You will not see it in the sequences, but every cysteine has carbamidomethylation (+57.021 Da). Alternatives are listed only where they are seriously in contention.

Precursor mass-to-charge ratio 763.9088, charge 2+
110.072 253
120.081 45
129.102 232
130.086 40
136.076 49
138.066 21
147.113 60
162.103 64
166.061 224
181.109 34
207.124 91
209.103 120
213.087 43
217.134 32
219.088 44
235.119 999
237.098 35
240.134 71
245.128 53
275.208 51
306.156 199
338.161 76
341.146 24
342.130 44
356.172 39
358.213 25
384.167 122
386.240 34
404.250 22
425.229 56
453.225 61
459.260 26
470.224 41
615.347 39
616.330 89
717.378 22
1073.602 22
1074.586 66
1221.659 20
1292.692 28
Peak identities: imm H (110.07) | imm F (120.08) | y1-H2O (129.10) | y1-NH3 (130.09) | y1 (147.11) | internal HA-CO (181.11) | a2 (207.12) | internal HA (209.10) | internal PD (213.09) | internal FP-CO (217.13) | b2 (235.12) | internal FP (245.13) | y2 (275.21) | b3 (306.16) | internal PDQ[Deamidated] (342.13) | internal HAF (356.17) | internal PFL (358.21) | y3-H2O (386.24) | y3 (404.25) | a4 (425.23) | b4 (453.23) | internal PFLT (459.26) | internal PDQ[Deamidated]K (470.22) | y5 (616.33) | y6 (717.38) | y9 (1074.59) | y10 (1221.66) | y11 (1292.69)
Proposed sequence: PHAFPFLTPDQ[Deamidated]KK (confidence 0.99)
PTMs: deamidation on Q11 | Molecular formula: C73H107N17O19 | Theoretical neutral mass: 1525.7929 Da | Error: +6.6 ppm | Share of listed intensity explained: 78% | Cleavages seen: 8 of 12 | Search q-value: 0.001 | Neutral mass: 1525.803 Da | Order taken from the database: P1-H2, P5-L7, P9-D10

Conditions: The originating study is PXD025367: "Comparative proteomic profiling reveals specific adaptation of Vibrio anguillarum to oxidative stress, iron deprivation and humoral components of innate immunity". Sample conditions: organism: Vibrio anguillarum. Cleavage enzyme: trypsin. Run on Q Exactive, fragmented with HCD.